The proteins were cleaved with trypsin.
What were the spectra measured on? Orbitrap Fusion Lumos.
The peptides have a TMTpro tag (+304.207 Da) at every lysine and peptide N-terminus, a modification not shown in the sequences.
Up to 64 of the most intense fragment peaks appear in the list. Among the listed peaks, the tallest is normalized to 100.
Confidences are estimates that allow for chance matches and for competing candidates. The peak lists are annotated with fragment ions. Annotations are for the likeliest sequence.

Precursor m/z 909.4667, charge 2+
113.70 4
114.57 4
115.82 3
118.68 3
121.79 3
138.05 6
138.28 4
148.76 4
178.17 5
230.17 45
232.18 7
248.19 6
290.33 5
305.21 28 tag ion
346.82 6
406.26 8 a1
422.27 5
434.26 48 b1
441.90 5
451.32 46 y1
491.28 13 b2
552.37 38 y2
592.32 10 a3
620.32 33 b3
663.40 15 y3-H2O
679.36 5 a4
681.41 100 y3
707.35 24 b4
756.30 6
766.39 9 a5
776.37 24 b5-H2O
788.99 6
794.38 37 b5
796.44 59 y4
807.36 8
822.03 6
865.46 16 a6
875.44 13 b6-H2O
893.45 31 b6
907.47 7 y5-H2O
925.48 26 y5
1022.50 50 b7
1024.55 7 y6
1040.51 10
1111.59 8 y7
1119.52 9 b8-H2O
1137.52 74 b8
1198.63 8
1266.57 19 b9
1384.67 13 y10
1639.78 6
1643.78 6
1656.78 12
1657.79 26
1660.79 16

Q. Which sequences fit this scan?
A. EGESSVEN(deam)ETK
Posterior probability: 99%

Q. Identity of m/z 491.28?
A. The signal at m/z 491.28 corresponds to b2, namely the first 2 residues (EG), charge 1+.

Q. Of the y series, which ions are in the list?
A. y1, y2, y3, y4, y5, y6, y7 and y10.

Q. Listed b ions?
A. b1, b2, b3, b4, b5, b6, b7, b8 and b9.